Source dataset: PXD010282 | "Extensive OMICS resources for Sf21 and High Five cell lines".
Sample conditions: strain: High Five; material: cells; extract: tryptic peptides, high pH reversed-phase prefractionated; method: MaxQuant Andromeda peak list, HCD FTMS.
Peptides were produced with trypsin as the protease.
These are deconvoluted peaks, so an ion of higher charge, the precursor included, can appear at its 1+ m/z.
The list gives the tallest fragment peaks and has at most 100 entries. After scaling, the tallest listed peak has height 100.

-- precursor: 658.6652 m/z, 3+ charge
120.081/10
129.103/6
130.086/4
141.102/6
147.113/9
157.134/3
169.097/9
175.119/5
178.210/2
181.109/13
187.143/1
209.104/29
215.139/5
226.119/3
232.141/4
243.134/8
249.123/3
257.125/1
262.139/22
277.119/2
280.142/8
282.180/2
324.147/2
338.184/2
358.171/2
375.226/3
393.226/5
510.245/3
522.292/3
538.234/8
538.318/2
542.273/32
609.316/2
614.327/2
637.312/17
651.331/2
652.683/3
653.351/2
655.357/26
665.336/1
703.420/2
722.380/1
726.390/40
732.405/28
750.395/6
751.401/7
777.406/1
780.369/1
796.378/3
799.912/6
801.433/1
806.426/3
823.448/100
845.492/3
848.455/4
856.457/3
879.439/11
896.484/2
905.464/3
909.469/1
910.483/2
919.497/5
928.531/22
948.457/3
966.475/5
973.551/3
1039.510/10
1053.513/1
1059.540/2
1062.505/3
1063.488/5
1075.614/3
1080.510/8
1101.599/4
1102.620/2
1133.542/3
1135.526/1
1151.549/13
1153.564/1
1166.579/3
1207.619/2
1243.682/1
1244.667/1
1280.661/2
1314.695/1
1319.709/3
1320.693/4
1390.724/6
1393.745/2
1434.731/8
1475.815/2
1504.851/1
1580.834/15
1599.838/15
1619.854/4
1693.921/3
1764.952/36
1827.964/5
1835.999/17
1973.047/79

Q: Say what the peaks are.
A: 175.119 (y1+), 338.184 (y2+), 542.273 (y4+), 655.357 (y5+), 726.390 (y6+), 823.448 (y7+), 538.234 (b4+), 637.312 (b5+), 750.395 (b6+), 879.439 (b7+), 966.475 (b8+), 1080.510 (b9+), 1151.549 (b10+), 806.426 (y7-NH3+), 948.457 (b8-H2O+), 1062.505 (b9-H2O+), 1063.488 (b9-NH3+), 1133.542 (b10-H2O+), 510.245 (a4+), 609.316 (a5+), 282.180 (internal-PAL), 120.081 (Imm-F)

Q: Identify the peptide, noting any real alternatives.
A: VDWHVLESNAPALGFYR [99%]